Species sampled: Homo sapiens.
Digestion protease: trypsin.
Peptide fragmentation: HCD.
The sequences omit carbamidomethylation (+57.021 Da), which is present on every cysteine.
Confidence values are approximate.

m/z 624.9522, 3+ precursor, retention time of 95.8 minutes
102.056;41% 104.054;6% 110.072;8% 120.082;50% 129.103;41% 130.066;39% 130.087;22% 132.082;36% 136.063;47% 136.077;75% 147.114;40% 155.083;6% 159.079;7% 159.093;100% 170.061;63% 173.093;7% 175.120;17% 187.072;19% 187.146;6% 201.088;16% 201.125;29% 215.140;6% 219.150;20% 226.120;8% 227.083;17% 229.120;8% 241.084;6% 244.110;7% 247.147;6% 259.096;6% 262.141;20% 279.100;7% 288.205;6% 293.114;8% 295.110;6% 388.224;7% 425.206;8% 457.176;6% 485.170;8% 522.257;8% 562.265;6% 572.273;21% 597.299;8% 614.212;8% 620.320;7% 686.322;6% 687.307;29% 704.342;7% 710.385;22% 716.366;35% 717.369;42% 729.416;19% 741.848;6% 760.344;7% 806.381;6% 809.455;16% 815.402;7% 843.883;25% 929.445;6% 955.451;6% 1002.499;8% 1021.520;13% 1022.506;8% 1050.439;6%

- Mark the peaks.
  y1 +K 147.114 | y2 +D 262.141 | y3 +Y 425.206 | y4 +F 572.273 | y5 +N[+0.9840] 687.307 | y6 +K 815.402 | y7 +N 929.445 | y11 2+ 686.322 | y14 2+ +GEE 843.883 | b2 +WG 244.110 | y1-H2O 129.103 | y1-NH3 130.087 | y12-H2O 2+ 741.848 | y13-H2O 2+ 806.381 | immonium E 102.056 | immonium F 120.082 | immonium Y 136.077 | immonium W 159.093

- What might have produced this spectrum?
  WGEEEAELNKN[+0.9840]FYDK [high]

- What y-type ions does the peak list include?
  y1, y2, y3, y4, y5, y6, y7, y11 and y14.

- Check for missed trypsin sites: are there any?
  The count is 1, after K10.

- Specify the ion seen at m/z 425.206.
  You are looking at y3 at m/z 425.206, which corresponds to the last 3 residues (YDK), charge 1+.